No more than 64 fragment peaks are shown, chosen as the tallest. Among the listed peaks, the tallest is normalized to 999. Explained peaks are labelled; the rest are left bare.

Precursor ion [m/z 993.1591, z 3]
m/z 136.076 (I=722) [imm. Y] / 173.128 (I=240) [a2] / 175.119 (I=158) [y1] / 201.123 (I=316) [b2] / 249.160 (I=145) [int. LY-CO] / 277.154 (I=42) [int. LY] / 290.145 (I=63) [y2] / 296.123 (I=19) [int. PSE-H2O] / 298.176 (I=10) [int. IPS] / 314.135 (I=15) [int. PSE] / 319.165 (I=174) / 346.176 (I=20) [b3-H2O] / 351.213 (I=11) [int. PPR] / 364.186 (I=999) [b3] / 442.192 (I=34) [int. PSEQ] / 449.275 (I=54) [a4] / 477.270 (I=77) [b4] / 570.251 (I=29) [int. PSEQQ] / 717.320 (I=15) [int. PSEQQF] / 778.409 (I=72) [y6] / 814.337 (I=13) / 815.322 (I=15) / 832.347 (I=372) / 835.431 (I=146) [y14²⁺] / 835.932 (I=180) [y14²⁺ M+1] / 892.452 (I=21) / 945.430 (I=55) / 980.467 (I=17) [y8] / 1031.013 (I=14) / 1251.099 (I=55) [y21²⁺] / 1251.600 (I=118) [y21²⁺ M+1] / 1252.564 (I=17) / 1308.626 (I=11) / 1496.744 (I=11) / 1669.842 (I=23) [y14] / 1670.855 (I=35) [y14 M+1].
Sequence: SLYIPSEQQFDPPRPLESDVFIEDR (confidence 90%)
Mods: none
Error: +1.7 ppm
Cleavages seen: 8 of 24
Protein's organism: Homo sapiens
Precursor neutral mass: 2976.455 Da
Residues the ladder does not order: S1-L2, P5-D11, P12-E17, S18-D19, V20-E23

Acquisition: Sampled organism(s): Homo sapiens. Precursor fragmentation: HCD.